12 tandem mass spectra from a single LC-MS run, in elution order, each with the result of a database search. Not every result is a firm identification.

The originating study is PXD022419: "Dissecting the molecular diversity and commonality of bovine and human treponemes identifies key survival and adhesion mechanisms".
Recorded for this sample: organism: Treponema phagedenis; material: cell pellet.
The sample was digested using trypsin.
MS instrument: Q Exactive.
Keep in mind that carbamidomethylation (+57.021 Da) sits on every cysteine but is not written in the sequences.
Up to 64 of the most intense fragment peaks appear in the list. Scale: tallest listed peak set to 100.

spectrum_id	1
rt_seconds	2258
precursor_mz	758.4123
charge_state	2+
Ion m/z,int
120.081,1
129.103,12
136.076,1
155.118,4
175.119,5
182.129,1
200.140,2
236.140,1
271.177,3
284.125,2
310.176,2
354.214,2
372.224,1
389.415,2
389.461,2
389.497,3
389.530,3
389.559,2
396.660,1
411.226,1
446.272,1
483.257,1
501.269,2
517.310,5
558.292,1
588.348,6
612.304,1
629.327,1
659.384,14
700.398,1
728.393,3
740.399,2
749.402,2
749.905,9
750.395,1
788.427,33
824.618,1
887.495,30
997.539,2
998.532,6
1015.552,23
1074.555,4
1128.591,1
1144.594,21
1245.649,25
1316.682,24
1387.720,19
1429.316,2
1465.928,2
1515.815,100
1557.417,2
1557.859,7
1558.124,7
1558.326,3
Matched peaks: y1 = 175.119, b2-H2O = 182.129, b2 = 200.140, b3 = 271.177, b4-H2O = 354.214, b4 = 372.224, y4 = 446.272, b5-H2O = 483.257, b5 = 501.269, y5 = 517.310, y6 = 588.348, b6-NH3 = 612.304, b6 = 629.327, y7 = 659.384, a7 = 700.398, b7 = 728.393, precursor-H2O 2+ = 749.402, precursor-NH3 2+ = 749.905, y8 = 788.427, y9 = 887.495, y10-H2O = 997.539, y10-NH3 = 998.532, y10 = 1015.552, y11 = 1144.594, y12 = 1245.649, y13 = 1316.682, y14 = 1387.720, precursor = 1515.815
Peptide call: KAATEQVEAAASALR
Match confidence: 99%
Modifications: none
Explained intensity: 83%
Residues the ladder does not order: S12-L14

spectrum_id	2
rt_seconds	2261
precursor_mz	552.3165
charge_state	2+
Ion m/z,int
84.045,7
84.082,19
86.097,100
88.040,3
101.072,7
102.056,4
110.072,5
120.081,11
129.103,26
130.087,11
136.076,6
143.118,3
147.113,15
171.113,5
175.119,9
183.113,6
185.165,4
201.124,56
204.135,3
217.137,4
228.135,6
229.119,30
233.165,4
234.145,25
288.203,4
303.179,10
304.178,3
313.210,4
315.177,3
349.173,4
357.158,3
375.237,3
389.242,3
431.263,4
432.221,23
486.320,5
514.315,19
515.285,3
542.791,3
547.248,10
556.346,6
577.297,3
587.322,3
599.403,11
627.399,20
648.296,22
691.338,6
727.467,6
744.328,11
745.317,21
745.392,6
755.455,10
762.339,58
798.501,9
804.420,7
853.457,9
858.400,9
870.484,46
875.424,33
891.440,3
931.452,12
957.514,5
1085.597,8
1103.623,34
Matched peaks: imm(Q-NH3) = 84.045, imm(K-NH3) = 84.082, imm(L/I) = 86.097, imm(D) = 88.040, imm(Q) = 101.072, imm(F) = 120.081, y1-H2O = 129.103, y1-NH3 = 130.087, y1 = 147.113, y2 = 234.145, b2 = 304.178, y3 = 349.173, a4 = 486.320, b4 = 514.315, a5 = 599.403, b5 = 627.399, a6 = 727.467, b6 = 755.455, b7-NH3 = 853.457, b7 = 870.484, b8 = 957.514, precursor = 1103.623
Peptide call: RFPLLQDSK
Match confidence: 99%
Modifications: none
Explained intensity: 48%
Residues the ladder does not order: R1-F2, P3-L4
Likely co-fragmented peptide: DLLNTDEGAR/2 at m/z 552.27, with y1 = 175.119, b2 = 229.119, y3 = 303.179, y4 = 432.221, y5 = 547.248, y6 = 648.296, y7 = 762.339, y8 = 875.424

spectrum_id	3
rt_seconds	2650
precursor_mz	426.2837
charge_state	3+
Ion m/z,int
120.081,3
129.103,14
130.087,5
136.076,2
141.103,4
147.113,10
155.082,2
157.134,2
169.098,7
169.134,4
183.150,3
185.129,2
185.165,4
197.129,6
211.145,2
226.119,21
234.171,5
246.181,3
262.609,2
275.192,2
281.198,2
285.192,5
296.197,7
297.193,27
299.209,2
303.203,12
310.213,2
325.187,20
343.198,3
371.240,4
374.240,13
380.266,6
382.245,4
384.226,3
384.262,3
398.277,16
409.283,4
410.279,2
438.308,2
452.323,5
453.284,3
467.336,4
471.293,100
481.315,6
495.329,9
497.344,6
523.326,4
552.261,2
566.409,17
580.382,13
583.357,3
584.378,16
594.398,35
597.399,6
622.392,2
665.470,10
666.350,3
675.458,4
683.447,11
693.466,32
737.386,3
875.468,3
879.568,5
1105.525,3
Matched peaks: a2 = 129.103, y1-NH3 = 130.087, int(PA-CO) = 141.103, y1 = 147.113, int(PA) = 169.098, int(PV-CO) = 169.134, int(LP-CO) = 183.150, int(PV) = 197.129, int(LP) = 211.145, int(PAG) = 226.119, y2 = 246.181, b3 = 285.192, int(PVV) = 296.197, int(GKL) = 299.209, y3 = 303.203, int(LPV) = 310.213, int(PAGV) = 325.187, y4 = 374.240, b4-H2O = 380.266, b4 = 398.277, int(LPVV) = 409.283, int(KLPV) = 438.308, a5 = 467.336, y5 = 471.293, b5 = 495.329, y6 = 584.378, b6 = 594.398, a7 = 665.470, b7-H2O = 675.458, y7 = 683.447, b7 = 693.466, y9 = 879.568
Peptide call: VGKLPVVIPAGVK
Match confidence: 99%
Modifications: none
Explained intensity: 72%
Residues the ladder does not order: V1-K3

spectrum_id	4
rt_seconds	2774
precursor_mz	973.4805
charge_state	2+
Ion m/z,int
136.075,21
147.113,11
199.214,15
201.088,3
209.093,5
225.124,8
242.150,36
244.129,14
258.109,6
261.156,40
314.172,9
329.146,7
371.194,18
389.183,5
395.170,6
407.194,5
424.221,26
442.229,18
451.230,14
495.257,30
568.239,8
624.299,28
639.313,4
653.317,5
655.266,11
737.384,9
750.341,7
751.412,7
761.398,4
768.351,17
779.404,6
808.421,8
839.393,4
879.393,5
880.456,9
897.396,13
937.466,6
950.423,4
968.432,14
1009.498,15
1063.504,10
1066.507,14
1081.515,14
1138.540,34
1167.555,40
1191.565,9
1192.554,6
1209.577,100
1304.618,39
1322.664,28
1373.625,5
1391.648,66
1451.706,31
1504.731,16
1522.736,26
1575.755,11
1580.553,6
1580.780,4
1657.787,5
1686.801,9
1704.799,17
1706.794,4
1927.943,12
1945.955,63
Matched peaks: imm(Y) = 136.075, y1 = 147.113, int(EA) = 201.088, b2-NH3 = 225.124, b2 = 242.150, y2-NH3 = 244.129, int(QE) = 258.109, y2 = 261.156, int(EAL) = 314.172, int(QEA) = 329.146, b3 = 371.194, y3-NH3 = 407.194, y3 = 424.221, b4 = 442.229, y4 = 495.257, y5 = 624.299, b12-NH3 2+ = 653.317, y6 = 737.384, a7 = 751.412, b7-H2O = 761.398, b7 = 779.404, y7 = 808.421, b8 = 880.456, y8 = 937.466, b9 = 1009.498, y9 = 1066.507, b10 = 1138.540, y10 = 1167.555, b11-H2O = 1191.565, b11-NH3 = 1192.554, b11 = 1209.577, y11 = 1304.618, b12 = 1322.664, y12-H2O = 1373.625, y12 = 1391.648, b13 = 1451.706, y13 = 1504.731, b14 = 1522.736, y14 = 1575.755, y15-H2O = 1686.801, y15 = 1704.799, precursor = 1945.955
Peptide call: LQEALSHTEEAIEAYNK
Match confidence: 99%
Modifications: none
Explained intensity: 82%
Residues the ladder does not order: L1-Q2

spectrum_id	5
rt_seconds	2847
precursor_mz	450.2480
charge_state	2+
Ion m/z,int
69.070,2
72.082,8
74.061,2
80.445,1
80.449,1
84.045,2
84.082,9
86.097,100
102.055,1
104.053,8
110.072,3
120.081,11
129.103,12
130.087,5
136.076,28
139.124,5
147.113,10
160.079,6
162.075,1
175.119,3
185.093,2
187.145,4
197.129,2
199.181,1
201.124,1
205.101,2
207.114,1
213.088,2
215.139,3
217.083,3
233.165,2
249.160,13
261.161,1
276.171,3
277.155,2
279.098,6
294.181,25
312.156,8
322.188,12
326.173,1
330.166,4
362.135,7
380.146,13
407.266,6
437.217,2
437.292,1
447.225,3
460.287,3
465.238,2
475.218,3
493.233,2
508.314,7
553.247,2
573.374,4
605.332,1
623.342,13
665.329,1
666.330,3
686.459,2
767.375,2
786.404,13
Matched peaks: imm(T) = 74.061, imm(K-NH3) = 84.082, imm(L/I) = 86.097, imm(F) = 120.081, y1-H2O = 129.103, y1-NH3 = 130.087, imm(Y) = 136.076, y1 = 147.113, int(TI-CO) = 187.145, int(TI-H2O) = 197.129, int(TI) = 215.139, int(DT) = 217.083, int(IF-CO) = 233.165, a2 = 249.160, int(IF) = 261.161, y2-H2O = 276.171, b2 = 277.155, int(YD) = 279.098, y2 = 294.181, int(DTI-H2O) = 312.156, int(DTI) = 330.166, int(YDT-H2O) = 362.135, int(YDT) = 380.146, y3 = 407.266, a4 = 465.238, b4-H2O = 475.218, b4 = 493.233, y4 = 508.314, y5-H2O = 605.332, y5 = 623.342, y6 = 786.404
Peptide call: IYDTIFK
Match confidence: 99%
Modifications: none
Explained intensity: 78%
Residues the ladder does not order: none
Likely co-fragmented peptide: DPLLVSVR/2 at m/z 449.77, with y1 = 175.119, b2 = 213.088, b3 = 326.173, y4 = 460.287, y5 = 573.374, y6 = 686.459

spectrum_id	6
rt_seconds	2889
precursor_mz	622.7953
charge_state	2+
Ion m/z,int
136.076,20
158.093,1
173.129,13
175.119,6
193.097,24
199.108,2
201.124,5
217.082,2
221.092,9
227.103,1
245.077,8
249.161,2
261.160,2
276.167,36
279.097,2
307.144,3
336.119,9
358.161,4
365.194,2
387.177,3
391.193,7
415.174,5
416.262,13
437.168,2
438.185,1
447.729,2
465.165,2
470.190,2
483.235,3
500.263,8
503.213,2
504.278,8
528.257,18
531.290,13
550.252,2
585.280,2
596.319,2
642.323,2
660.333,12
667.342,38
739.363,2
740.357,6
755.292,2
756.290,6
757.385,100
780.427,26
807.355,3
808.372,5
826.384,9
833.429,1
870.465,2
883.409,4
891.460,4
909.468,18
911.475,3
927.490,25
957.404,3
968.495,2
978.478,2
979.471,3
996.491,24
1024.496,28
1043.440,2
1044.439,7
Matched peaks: imm(Y) = 136.076, y1-NH3 = 158.093, y1 = 175.119, a2 = 193.097, b2 = 221.092, b7-H2O = 808.372, b7 = 826.384, y8 = 1024.496
Peptide call: YGLYDTIDER
Match confidence: 80%
Likely co-fragmented peptide: YGGHLPNSIGIPEDQLR/3 at m/z 622.66, with b4 = 415.174, y3 = 416.262, b5 = 528.257, y4 = 531.290, y5 = 660.333, y6 = 757.385, y7 = 870.465, y8 = 927.490, b10 = 996.491

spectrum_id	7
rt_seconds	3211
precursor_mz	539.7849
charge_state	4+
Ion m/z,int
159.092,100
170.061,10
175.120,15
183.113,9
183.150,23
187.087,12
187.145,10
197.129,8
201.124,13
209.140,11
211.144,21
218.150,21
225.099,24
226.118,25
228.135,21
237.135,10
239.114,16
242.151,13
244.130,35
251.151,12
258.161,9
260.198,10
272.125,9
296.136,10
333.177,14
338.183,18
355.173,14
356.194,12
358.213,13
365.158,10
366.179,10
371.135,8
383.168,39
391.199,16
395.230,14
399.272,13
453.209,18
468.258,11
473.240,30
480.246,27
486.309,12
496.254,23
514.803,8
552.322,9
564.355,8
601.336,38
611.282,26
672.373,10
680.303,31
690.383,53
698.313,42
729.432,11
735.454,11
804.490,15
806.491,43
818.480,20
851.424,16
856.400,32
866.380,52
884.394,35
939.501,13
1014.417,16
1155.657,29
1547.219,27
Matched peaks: imm(W) = 159.092, int(PI-CO) = 183.150, y2-NH3 = 201.124, int(PI) = 211.144, y2 = 218.150, int(SH) = 225.099, int(VQ) = 228.135, int(DK) = 244.130, int(HI) = 251.151, int(ASH) = 296.136, y3 = 333.177, int(SHI) = 338.183, a4 = 355.173, int(VQQ) = 356.194, int(PIF) = 358.213, b4-H2O = 365.158, int(HID) = 366.179, b4 = 383.168, int(FDK) = 391.199, int(SHID) = 453.209, a5 = 468.258, int(PIFD) = 473.240, y4 = 480.246, int(KPIF) = 486.309, b5 = 496.254, int(PIFDK) = 601.336, b6 = 611.282, y6-H2O = 672.373, b7-H2O = 680.303, y6 = 690.383, b7 = 698.313, y7 = 818.480, a8 = 856.400, b8-H2O = 866.380, b8 = 884.394, y10-H2O = 1155.657
Peptide call: SASHIDSWVQQVKPIFDKA
Match confidence: 99%
Modifications: none
Explained intensity: 71%
Residues the ladder does not order: S1-H4, V9-V12, P14-I15, K18-A19

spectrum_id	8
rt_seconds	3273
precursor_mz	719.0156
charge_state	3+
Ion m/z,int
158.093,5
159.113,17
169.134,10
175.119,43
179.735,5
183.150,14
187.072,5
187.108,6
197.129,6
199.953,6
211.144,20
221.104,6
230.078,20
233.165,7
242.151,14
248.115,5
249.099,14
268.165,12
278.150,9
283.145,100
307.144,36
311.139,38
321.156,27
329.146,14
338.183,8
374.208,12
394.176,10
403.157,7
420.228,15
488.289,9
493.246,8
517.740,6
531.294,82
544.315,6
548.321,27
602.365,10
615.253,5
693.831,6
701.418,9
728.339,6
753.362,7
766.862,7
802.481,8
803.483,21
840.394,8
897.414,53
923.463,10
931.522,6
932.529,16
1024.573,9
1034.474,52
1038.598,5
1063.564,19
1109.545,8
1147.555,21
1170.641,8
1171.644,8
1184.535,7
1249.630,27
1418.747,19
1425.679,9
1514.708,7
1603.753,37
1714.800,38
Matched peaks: a2 = 283.145, y2 = 307.144, b2 = 311.139, int(QAE) = 329.146, y3 = 420.228, y9 2+ = 517.740, y12-NH3 2+ = 693.831, y6 = 753.362, y13 2+ = 766.862, y7 = 840.394, y8 = 897.414, y9 = 1034.474, y10 = 1147.555, y13-H2O = 1514.708, y14 = 1603.753, y15-NH3 = 1714.800
Peptide call: YFLQAEQQLHGSGFELCK
Match confidence: 99%
Modifications: only the fixed ones
Explained intensity: 41%
Residues the ladder does not order: Y1-F2, L3-Q4, E6-Q8, G13-E15, C17-K18

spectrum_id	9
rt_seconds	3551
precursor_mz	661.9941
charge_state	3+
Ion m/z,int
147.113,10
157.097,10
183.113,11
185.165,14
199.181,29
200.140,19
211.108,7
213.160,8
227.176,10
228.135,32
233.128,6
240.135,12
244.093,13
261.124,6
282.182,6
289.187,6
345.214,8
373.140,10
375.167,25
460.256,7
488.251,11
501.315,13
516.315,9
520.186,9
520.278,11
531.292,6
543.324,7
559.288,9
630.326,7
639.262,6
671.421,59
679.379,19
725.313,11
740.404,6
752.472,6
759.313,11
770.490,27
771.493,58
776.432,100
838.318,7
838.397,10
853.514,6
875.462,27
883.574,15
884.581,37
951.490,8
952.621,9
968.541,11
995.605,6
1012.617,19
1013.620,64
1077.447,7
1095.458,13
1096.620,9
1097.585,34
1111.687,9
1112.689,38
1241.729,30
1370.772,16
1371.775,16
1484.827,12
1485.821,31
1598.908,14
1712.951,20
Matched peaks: y1 = 147.113, y2-H2O = 200.140, b2-H2O = 240.135, y3 = 289.187, y5 = 516.315, y6 = 679.379, b6-H2O = 759.313, y7 = 776.432, b9-H2O = 1077.447, b9 = 1095.458
Peptide call: EKPDCFFGNLPYNIAAK
Match confidence: 90%
Modifications: only the fixed ones
Explained intensity: 19%
Residues the ladder does not order: E1-N9, N13-I14
Likely co-fragmented peptide: LIEDTLEHILK/2 at m/z 662.38, with b2 = 227.176, y6 = 752.472, y7 = 853.514, y8 = 968.541, y9 = 1097.585

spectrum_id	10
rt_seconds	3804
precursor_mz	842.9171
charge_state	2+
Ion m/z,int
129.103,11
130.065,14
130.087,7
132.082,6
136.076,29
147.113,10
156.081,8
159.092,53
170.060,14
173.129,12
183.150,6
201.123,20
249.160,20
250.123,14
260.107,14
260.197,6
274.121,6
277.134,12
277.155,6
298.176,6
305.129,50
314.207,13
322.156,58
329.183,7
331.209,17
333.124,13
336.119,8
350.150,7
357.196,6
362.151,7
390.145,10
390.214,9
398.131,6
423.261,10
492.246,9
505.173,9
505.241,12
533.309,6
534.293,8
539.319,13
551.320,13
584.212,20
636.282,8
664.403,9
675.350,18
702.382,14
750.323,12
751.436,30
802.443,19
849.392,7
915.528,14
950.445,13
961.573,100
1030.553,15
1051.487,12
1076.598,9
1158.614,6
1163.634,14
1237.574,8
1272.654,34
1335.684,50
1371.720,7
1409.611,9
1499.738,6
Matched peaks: y1-H2O = 129.103, y1-NH3 = 130.087, imm(Y) = 136.076, y1 = 147.113, imm(W) = 159.092, int(IS-CO) = 173.129, int(IS) = 201.123, int(YI-CO) = 249.160, y2 = 260.197, int(YI) = 277.155, int(PIS) = 298.176, int(ISL) = 314.207, a2 = 322.156, int(SLQ) = 329.183, int(YGD) = 336.119, b2 = 350.150, y3 = 423.261, int(SLQY) = 492.246, y4-H2O = 533.309, y4-NH3 = 534.293, int(PISLQ) = 539.319, y4 = 551.320, y5 = 664.403, int(PISLQY) = 702.382, y6 = 751.436, y8 = 961.573, y9 = 1076.598, y10 = 1163.634, y12 = 1335.684
Peptide call: WYGDSDPISLQYIK
Match confidence: 99%
Modifications: none
Explained intensity: 56%
Residues the ladder does not order: W1-Y2, G3-D4, P7-I8

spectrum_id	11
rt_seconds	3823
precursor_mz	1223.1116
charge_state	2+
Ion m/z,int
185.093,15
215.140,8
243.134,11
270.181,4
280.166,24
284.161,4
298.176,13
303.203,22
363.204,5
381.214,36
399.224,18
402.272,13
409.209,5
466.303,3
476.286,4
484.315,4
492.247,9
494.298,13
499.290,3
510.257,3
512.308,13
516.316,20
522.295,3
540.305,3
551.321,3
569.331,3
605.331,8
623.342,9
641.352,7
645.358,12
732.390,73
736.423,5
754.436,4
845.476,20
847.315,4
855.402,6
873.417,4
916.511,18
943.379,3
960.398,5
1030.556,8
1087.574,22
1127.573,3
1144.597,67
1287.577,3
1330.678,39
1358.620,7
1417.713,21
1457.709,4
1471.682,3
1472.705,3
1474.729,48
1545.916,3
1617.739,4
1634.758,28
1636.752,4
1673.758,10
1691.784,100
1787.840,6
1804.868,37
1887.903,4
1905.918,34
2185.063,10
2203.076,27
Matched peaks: int(PS) = 185.093, a2 = 215.140, b2 = 243.134, int(PSL-H2O) = 280.166, int(PSL) = 298.176, y3 = 303.203, int(PSLT) = 399.224, y4 = 402.272, b4-H2O = 409.209, y5-NH3 = 499.290, a5 = 512.308, y5 = 516.316, b5-H2O = 522.295, b5 = 540.305, int(PSLTLG) = 569.331, b6-H2O = 623.342, b6 = 641.352, y6 = 645.358, y7 = 732.390, b7-H2O = 736.423, b7 = 754.436, y8 = 845.476, y9 = 916.511, y10 = 1030.556, y11 = 1087.574, y12-NH3 = 1127.573, y12 = 1144.597, y13 = 1330.678, y14 = 1417.713, y15-NH3 = 1457.709, y15 = 1474.729, y16-NH3 = 1617.739, y16 = 1634.758, y17 = 1691.784, y18-NH3 = 1787.840, y18 = 1804.868, y19-H2O = 1887.903, y19 = 1905.918, y22-H2O = 2185.063, y22 = 2203.076
Peptide call: LEPSLTLGCGSWGGNAISENVGVK
Match confidence: 99%
Modifications: only the fixed ones
Explained intensity: 84%
Residues the ladder does not order: L1-E2, P3-L5, G22-K24

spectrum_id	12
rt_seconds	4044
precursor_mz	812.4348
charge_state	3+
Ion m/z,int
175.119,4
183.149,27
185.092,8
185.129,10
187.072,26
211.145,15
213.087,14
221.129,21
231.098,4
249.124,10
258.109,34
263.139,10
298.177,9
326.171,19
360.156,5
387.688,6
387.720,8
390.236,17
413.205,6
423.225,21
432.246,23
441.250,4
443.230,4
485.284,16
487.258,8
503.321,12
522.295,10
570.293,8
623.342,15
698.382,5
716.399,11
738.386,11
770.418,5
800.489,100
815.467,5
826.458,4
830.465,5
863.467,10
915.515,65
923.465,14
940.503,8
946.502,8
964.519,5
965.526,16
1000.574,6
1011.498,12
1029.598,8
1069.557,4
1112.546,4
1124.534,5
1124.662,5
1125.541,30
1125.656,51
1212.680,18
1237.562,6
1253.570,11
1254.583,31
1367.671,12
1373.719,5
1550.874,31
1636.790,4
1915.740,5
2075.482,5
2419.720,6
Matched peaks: a2 = 221.129, b2 = 249.124, int(SPI) = 298.177, int(PID) = 326.171, y4 = 390.236, int(SPID) = 413.205, int(PIDP) = 423.225, int(PLFE) = 487.258, y5 = 503.321, int(PIDPSI) = 623.342, y8 = 800.489, b7 = 863.467, y9 = 915.515, b8-H2O = 946.502, b8 = 964.519, y11 = 1125.656, y12 = 1212.680
Peptide call: TFKPLFETVCSPIDPSIITAAK
Match confidence: 85%
Modifications: only the fixed ones
Explained intensity: 44%
Residues the ladder does not order: T1-F2, K3-E7, V9-C10, P12-I13, P15-I17, T19-K22